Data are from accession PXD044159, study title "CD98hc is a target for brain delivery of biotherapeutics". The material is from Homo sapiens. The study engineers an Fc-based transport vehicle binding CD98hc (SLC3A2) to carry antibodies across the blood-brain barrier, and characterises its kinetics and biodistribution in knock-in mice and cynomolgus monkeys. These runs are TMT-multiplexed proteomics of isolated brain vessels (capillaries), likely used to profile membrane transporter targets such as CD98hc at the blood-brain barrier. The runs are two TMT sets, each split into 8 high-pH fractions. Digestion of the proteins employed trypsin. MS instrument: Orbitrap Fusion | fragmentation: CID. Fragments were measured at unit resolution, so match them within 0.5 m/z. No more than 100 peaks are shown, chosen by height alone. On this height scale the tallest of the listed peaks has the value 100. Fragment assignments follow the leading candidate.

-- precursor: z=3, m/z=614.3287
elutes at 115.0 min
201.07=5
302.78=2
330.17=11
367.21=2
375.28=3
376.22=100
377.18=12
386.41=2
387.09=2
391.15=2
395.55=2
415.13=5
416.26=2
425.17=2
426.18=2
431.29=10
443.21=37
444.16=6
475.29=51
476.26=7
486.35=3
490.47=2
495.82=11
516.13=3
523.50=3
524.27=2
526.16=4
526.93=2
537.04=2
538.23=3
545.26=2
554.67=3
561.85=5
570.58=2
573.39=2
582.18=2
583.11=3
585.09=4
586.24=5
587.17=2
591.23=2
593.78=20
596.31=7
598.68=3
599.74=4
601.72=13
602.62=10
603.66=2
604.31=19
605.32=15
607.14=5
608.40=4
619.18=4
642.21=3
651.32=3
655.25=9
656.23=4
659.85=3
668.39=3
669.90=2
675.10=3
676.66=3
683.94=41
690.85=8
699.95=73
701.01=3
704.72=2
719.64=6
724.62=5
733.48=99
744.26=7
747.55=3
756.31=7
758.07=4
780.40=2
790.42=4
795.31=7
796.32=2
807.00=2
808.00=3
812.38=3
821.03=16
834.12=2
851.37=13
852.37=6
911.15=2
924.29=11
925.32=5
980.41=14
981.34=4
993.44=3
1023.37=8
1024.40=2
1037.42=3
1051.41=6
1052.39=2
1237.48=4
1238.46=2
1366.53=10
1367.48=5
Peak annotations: 376.22 -> y(1) | 475.29 -> y(2) | 604.31 -> y(3) | 790.42 -> y(5) | 431.29 -> y(6)²⁺ | 495.82 -> y(7)²⁺ | 545.26 -> y(8)²⁺ | 593.78 -> y(9)²⁺ | 651.32 -> y(10)²⁺ | 699.95 -> y(11)²⁺ | 756.31 -> y(12)²⁺ | 821.03 -> y(13)²⁺ | 201.07 -> b(2) | 330.17 -> b(3) | 443.21 -> b(4) | 655.25 -> b(6) | 851.37 -> b(8) | 980.41 -> b(9) | 1051.41 -> b(10) | 526.16 -> b(10)²⁺ | 1237.48 -> b(12) | 1366.53 -> b(13) | 683.94 -> b(13)²⁺ | 425.17 -> b(4)-H2O | 733.48 -> b(14)²⁺ or y(4) | 377.18 -> y(1) iso1 | 444.16 -> b(4) iso1 | 476.26 -> y(2) iso1 | 656.23 -> b(6) iso1 | 852.37 -> b(8) iso1 | 981.34 -> b(9) iso1 | 1052.39 -> b(10) iso1 | 1238.46 -> b(12) iso1 | 1367.48 -> b(13) iso1
Matches:
1) TVEIPDPVEAGEEVK[+229.1629] (prob. 99%)
Intensity explained: 71%
Bonds covered: 12 of 14
Species: Homo sapiens